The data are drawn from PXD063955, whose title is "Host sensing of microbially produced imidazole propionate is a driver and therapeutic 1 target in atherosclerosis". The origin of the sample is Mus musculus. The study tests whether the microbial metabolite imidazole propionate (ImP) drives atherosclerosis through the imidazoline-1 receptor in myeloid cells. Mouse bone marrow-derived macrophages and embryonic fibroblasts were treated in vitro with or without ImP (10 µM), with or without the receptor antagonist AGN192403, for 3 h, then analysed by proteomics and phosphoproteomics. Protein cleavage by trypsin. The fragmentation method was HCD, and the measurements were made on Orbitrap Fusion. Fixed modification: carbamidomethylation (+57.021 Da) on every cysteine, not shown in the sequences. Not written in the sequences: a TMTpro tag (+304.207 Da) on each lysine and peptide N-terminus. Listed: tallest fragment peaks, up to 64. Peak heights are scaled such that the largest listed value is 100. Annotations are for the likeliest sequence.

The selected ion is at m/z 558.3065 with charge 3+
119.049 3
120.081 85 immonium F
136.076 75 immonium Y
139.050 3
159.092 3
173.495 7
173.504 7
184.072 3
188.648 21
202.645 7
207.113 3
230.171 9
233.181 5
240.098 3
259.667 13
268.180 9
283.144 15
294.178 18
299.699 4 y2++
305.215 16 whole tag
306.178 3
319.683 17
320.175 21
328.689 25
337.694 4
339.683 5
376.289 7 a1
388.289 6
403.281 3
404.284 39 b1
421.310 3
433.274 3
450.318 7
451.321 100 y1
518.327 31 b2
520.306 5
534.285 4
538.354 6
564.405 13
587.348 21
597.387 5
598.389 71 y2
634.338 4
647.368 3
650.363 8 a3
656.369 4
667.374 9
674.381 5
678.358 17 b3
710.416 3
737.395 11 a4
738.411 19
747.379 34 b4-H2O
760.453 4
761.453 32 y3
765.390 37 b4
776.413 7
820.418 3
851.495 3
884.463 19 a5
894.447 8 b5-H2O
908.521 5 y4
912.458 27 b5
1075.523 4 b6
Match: VNCSFYFK, secure, 99%
Formula: C66[13C]14H119N13[15N]4O19S
Calculated mass: 1671.8940 Da
Bond coverage: 7 of 7
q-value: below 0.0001
Measured neutral mass: 1671.898 Da
Order not shown by the fragments: none